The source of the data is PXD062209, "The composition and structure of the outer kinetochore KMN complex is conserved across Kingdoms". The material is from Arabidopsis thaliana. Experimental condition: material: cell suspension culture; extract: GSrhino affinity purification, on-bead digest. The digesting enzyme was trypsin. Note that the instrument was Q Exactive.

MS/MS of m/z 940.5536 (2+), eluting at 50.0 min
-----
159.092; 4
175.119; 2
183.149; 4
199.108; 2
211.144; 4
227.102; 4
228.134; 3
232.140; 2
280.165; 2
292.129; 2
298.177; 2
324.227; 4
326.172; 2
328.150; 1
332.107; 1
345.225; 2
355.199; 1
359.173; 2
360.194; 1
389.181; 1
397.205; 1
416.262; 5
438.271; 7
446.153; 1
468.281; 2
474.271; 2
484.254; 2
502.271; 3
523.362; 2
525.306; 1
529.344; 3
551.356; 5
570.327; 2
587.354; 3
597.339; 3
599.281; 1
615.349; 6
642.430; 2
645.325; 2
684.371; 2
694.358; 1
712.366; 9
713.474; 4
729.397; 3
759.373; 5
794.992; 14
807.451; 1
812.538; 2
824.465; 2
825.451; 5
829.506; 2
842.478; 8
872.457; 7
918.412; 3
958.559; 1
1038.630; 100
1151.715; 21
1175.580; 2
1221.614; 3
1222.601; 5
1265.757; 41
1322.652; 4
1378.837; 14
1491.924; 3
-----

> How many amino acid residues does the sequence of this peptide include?
It has 18 residues.

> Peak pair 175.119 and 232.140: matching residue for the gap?
Observed difference: 57.021. Matching residue: glycine (G). Residue mass: 57.021.

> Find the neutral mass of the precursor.
Evaluating 2 × (m/z − 1.00728) gives 1879.093 Da.

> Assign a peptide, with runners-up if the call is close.
1. FGSPLLNLPEVAIIALGR | 99%

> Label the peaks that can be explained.
175.119  y1
232.140  y2
345.225  y3
416.262  y4
529.344  y5
642.430  y6
713.474  y7
812.538  y8
1038.630  y10
1151.715  y11
1265.757  y12
1378.837  y13
1491.924  y14
794.992  y15^2
292.129  b3
389.181  b4
502.271  b5
615.349  b6
729.397  b7
842.478  b8
829.506  y16-H2O^2
484.254  b5-H2O
597.339  b6-H2O
712.366  b7-NH3
824.465  b8-H2O
825.451  b8-NH3
474.271  a5
587.354  a6
183.149  internal PL-CO
199.108  internal PE-CO
211.144  internal PL
227.102  internal PE
228.134  internal LN
280.165  internal SPL-H2O
298.177  internal SPL
324.227  internal PLL
326.172  internal PEV
355.199  internal GSPL
438.271  internal PLLN
551.356  internal PLLNL

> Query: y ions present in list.
y1, y2, y3, y4, y5, y6, y7, y8, y10, y11, y12, y13, y14 and y15.

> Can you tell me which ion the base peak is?
What appears at m/z 1038.630 is y10, namely the last 10 residues (PEVAIIALGR), charge 1+.

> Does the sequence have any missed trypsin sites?
Zero missed sites.

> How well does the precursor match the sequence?
-0.3 ppm, based on a calculated m/z of 940.5538.